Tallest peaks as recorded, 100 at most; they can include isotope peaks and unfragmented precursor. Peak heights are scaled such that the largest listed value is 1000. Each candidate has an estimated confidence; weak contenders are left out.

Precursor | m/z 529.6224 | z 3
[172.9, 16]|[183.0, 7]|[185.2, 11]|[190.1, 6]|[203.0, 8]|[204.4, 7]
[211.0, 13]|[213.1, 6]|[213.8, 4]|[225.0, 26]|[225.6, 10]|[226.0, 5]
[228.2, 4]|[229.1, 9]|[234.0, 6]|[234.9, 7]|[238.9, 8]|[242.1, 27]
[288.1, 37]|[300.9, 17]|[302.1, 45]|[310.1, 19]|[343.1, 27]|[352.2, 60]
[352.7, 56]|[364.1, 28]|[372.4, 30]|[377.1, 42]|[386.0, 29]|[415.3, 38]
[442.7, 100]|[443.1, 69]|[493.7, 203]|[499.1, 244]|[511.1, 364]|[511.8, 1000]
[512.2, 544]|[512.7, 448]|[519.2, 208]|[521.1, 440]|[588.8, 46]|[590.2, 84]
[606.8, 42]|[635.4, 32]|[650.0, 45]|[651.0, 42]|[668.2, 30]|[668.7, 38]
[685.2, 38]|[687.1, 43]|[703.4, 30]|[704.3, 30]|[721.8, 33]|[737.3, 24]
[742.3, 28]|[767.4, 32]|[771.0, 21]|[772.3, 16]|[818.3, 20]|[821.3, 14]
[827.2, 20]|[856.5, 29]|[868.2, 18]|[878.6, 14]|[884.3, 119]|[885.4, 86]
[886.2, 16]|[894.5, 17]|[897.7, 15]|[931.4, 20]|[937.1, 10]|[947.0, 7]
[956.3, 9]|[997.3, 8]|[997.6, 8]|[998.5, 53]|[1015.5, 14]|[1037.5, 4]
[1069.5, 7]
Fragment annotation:
y2 +LR 288.1
y5 +GSS 519.2
y6 +A 590.2
y7 +L 703.4
y7++ 352.2
b2 +DW 302.1
b7 884.3
b7++ 442.7
b8++ +L 499.1
b11++ +AGS 606.8
b4-H2O 512.2
b7 M+1 885.4
Candidate sequences:
1) DWVEQLILAGSSLR (probable)
Monoisotopic mass: 1585.8464 Da
Error: -0.7 ppm
Matched intensity: 30%
Cleavages seen: 6 of 13
Organism: Saccharomyces cerevisiae
Neutral mass: 1585.845 Da

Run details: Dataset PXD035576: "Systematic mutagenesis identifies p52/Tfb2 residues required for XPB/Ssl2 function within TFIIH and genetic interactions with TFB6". The specimen is from Saccharomyces cerevisiae. Sample details: material: Rad3-protein A immunoprecipitate (TFIIH) from whole-cell extract; medium: CSM minus leucine; extract: IgG pull-down, TEV elution, trypsin digest. Protease used: trypsin. MS used: Orbitrap Eclipse. Expect fragment mass errors of up to 0.5 m/z.